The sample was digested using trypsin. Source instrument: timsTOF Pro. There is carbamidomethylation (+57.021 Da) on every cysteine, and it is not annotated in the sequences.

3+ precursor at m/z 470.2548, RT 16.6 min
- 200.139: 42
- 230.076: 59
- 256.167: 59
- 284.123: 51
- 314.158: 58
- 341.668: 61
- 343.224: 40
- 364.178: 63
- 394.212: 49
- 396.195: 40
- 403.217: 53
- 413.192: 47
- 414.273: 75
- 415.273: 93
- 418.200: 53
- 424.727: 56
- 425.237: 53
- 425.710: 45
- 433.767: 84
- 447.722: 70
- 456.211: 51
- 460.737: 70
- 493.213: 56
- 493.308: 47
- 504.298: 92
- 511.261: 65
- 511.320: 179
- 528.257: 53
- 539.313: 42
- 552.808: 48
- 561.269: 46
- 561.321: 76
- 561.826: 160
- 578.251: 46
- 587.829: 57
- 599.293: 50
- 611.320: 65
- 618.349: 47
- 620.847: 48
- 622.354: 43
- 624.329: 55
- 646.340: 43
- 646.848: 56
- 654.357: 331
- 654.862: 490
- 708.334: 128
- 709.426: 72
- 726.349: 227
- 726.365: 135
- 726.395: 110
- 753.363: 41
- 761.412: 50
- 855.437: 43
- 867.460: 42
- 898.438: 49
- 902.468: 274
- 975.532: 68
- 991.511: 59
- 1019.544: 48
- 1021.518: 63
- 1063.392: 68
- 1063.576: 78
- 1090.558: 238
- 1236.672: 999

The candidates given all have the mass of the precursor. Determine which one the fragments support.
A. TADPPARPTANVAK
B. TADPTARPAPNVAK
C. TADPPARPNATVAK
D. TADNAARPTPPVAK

Final answer: D, TADNAARPTPPVAK.

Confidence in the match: 99%
Interpreted peaks: 200.139 is y2-H2O, 256.167 is y5^2, 341.668 is b7-H2O^2, 414.273 is y4, 504.298 is y10^2, 511.320 is y5, 552.808 is y11-NH3^2, 561.321 is y11^2, 654.357 is y13^2, 654.862 is y13^2 iso1, 709.426 is y7, 898.438 is b9, 1236.672 is y12